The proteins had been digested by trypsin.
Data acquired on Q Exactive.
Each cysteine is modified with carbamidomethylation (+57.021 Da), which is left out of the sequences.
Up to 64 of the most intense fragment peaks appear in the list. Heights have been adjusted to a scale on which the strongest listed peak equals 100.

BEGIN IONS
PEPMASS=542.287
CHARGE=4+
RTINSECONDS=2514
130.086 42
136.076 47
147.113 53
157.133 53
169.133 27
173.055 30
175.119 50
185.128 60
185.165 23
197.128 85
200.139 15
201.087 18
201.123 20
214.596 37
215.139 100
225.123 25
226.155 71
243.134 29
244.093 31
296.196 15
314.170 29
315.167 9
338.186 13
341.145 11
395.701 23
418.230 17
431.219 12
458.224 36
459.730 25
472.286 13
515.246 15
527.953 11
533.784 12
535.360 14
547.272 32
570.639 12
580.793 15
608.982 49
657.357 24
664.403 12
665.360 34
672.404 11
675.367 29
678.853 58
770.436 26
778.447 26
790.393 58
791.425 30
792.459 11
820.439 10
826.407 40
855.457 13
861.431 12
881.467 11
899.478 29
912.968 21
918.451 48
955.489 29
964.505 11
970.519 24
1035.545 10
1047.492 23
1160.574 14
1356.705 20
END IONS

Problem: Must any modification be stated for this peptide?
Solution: Yes, deamidation on N15.

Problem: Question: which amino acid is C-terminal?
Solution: Residue: lysine (K).

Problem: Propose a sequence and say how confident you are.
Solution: ELVDGAPKPVLEGAN[Deamidated]KEAAEK (firm)

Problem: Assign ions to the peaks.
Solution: [(215.14, "a2"), (197.13, "int(PV)"), (226.16, "int(PK)"), (678.85, "y13++"), (790.39, "y7"), (147.11, "y1"), (608.98, "y18+++"), (918.45, "y9"), (130.09, "y1-NH3"), (547.27, "y5"), (244.09, "int(DGA)"), (173.06, "int(DG)"), (791.43, "y15++"), (675.37, "y6"), (243.13, "b2"), (169.13, "int(PV-CO)"), (225.12, "b2-H2O"), (459.73, "y9++"), (657.36, "y6-H2O"), (1047.49, "y10"), (395.70, "y7++"), (912.97, "y18++"), (1356.71, "y13"), (201.09, "int(EA)"), (418.23, "y4"), (580.79, "y11++"), (515.25, "y10-H2O++"), (535.36, "int(PKPVL)"), (1160.57, "y11"), (338.19, "y6++"), (855.46, "y17++"), (431.22, "y8++"), (861.43, "y8"), (570.64, "y17+++"), (664.40, "int(PKPVLE)"), (527.95, "y15+++"), (341.15, "int(DGAP)"), (315.17, "int(AN[Deamidated]K)")]

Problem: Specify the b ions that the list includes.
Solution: b2.

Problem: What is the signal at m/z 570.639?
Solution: For m/z 570.639, the assignment is y17+++: the last 17 residues (GAPKPVLEGANKEAAEK), charge 3+.

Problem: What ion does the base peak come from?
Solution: m/z 215.139 is a2: the first 2 residues (EL), charge 1+, minus CO.